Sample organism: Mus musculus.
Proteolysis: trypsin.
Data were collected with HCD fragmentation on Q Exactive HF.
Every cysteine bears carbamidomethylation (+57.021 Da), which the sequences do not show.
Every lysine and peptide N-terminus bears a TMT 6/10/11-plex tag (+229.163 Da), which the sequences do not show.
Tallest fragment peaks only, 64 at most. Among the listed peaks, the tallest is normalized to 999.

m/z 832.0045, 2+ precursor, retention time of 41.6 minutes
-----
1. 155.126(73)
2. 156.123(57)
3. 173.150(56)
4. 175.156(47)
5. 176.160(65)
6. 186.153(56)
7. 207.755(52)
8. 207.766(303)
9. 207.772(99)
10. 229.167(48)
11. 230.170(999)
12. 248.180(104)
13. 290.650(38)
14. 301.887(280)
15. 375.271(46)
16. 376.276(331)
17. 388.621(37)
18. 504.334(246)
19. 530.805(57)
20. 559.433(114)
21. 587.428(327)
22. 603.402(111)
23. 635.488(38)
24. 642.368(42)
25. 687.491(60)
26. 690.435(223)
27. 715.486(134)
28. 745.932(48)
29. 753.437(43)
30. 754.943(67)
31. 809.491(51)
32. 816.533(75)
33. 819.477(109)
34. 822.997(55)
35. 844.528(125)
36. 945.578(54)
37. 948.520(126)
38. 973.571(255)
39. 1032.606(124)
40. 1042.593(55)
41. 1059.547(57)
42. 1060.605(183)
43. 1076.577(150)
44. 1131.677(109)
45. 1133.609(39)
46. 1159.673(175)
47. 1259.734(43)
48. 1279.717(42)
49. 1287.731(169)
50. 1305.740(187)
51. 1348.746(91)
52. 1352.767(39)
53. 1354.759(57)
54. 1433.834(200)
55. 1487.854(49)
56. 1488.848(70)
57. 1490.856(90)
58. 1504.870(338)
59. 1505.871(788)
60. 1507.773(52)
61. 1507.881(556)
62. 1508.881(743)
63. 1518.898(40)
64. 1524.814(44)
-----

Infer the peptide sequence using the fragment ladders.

The precursor, m/z 832.0045 with charge state 2+, has neutral mass 1661.994 Da.

From the C-terminus, the y series, with water plus one proton (19.018) as its origin:
y1 376.276: +357.258 = K(+229.16)
y2 504.334: +128.058 = Q
y3 603.402: +99.068 = V
y4 690.435: +87.033 = S
y5 819.477: +129.042 = E
y6 948.520: +129.043 = E
y7 1076.577: +128.057 = Q
Gap between the last y ion and the whole peptide (MH+): 586.42 = K(+229.16) with the terminal +229.16

b-ion ladder, read starting at the N-terminus, from a single proton (1.007):
b1 587.428: +586.421 = K(+229.16) with the terminal +229.16
b2 715.486: +128.058 = Q
b3 844.528: +129.042 = E
b4 973.571: +129.043 = E
b5 1060.605: +87.034 = S
b6 1159.673: +99.068 = V
b7 1287.731: +128.058 = Q
Difference between MH+ less water and the last b ion: 357.26 = K(+229.16)

KQEESVQK matches; calculated mass 1661.992 Da.

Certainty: 99%
Marked peaks:
- whole tag, 230.170
- y1, 376.276
- y2, 504.334
- b5(2+), 530.805
- a1, 559.433
- b1, 587.428
- y3, 603.402
- a2, 687.491
- y4, 690.435
- b2, 715.486
- a3, 816.533
- y5, 819.477
- parent-H2O(2+), 822.997
- b3, 844.528
- a4, 945.578
- y6, 948.520
- b4, 973.571
- a5, 1032.606
- b5-H2O, 1042.593
- y7-NH3, 1059.547
- b5, 1060.605
- y7, 1076.577
- a6, 1131.677
- b6, 1159.673
- a7, 1259.734
- b7, 1287.731